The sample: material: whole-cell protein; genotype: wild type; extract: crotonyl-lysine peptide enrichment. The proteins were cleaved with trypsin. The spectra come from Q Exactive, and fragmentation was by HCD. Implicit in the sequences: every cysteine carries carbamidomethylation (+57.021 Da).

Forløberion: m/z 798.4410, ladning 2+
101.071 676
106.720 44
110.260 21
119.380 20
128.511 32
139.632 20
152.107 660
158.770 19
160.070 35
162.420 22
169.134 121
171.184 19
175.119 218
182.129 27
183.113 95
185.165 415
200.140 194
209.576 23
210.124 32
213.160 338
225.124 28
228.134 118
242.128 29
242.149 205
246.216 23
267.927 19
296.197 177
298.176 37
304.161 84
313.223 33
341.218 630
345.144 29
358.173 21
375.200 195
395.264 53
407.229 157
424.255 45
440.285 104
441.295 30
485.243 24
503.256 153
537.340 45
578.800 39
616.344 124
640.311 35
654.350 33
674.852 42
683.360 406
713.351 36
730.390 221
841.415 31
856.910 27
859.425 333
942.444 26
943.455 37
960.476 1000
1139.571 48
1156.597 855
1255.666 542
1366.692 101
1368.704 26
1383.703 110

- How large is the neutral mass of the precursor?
  It comes to 1594.867 Da, via (m/z − 1.00728) × 2.

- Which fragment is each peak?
  175.119  y1 +R
304.161  y2 +E
375.200  y3 +A
503.256  y4 +Q
616.344  y5 +L
730.390  y6 +N
859.425  y7 +E
960.476  y8 +T
1156.597  y9 +K(+68.03)
578.800  y9 2+
1255.666  y10 +V
1383.703  y11 +Q
213.160  b2 +VL
341.218  b3 +Q
440.285  b4 +V
358.173  y3-NH3
485.243  y4-H2O
713.351  y6-NH3
841.415  y7-H2O
943.455  y8-NH3
1139.571  y9-NH3
1366.692  y11-NH3
683.360  y11-H2O 2+
185.165  a2
313.223  a3
200.140  internal-QV-CO
228.134  internal-QV
242.149  internal-LQ
296.197  internal-VK(+68.03)
298.176  internal-K(+68.03)T
424.255  internal-QVK(+68.03)
537.340  internal-LQVK(+68.03)
101.071  immonium Q

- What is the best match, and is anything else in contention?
  VLQVK(+68.03)TENLQAER
Probability: 0.99

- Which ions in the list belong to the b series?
  b2, b3 and b4.

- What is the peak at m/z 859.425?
  The peak at m/z 859.425 is the ion y7, which here means the last 7 residues (ENLQAER), charge 1+.

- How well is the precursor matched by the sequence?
  The calculated value is m/z 798.4412, and the resulting error is -0.3 ppm.

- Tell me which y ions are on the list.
  y1, y2, y3, y4, y5, y6, y7, y8, y9, y10 and y11.